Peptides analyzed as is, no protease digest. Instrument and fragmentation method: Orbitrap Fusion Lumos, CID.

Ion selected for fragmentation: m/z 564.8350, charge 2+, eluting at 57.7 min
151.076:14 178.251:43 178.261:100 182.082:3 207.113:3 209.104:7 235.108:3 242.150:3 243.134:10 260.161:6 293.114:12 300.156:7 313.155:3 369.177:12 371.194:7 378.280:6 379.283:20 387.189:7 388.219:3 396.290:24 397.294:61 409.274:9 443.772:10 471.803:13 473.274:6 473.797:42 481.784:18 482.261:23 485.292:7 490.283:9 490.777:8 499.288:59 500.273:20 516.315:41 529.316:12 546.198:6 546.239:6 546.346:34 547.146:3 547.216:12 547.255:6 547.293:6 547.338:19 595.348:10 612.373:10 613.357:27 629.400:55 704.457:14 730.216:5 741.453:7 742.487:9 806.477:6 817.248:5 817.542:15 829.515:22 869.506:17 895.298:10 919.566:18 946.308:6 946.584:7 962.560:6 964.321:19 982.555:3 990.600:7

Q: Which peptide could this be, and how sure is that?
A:
* GEISLLKQQL (almost certain, 99%)

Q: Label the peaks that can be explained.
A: 242.150 [y2-H2O]; 243.134 [y2-NH3]; 260.161 [y2]; 300.156 [b3]; 369.177 [b4-H2O]; 371.194 [y3-NH3]; 387.189 [b4]; 388.219 [y3]; 471.803 [y8 2+]; 482.261 [b5-H2O]; 490.283 [b9-H2O 2+]; 490.777 [b9-NH3 2+]; 499.288 [b9 2+]; 500.273 [b5]; 516.315 [y4]; 595.348 [b6-H2O]; 612.373 [y5-NH3]; 613.357 [b6]; 629.400 [y5]; 741.453 [b7]; 742.487 [y6]; 829.515 [y7]; 869.506 [b8]

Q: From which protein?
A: Leucine zipper putative tumor suppressor 3 (LZTS3, O60299), residues 447 to 456; it is shared, with other genes numbering 2.